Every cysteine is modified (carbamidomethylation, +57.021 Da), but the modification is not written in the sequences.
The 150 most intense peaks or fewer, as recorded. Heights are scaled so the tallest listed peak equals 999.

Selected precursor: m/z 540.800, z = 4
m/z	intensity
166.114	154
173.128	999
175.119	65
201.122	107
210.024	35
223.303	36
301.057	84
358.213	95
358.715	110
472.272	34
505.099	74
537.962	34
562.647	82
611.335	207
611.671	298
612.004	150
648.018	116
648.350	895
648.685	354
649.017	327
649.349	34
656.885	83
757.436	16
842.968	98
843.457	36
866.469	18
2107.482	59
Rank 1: SLQFGDSLKQLLDALAERR
Assignment confidence: 90%
Calculated mass: 2159.1699 Da
Protein's organism: Pseudomonas putida
Observed mass: 2159.171 Da
Residues whose order the peaks leave open: S1-L2, G5-L8, K9-L11, L12-D13, A14-E17
Peak labels:
- 166.114: y2++
- 173.128: a2
- 175.119: y1
- 201.122: b2
- 358.213: y6++
- 472.272: y8++
- 611.335: y16+++
- 611.671: y16+++ 13C
- 612.004: y16+++ 13C2
- 656.885: y11++
- 842.968: y15++

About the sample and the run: Organism(s): Pseudomonas putida KT2440. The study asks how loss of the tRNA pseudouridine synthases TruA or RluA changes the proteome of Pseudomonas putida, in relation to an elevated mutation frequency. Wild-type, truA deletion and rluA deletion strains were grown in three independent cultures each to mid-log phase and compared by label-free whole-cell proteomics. Conditions of this sample: strain: PaW85 (KT2440 isogenic); material: whole cells; genotype: truA deletion; medium: M9 glucose + casamino acids; time: mid-log phase. Digestion was done with trypsin. These spectra were measured on LTQ Orbitrap XL.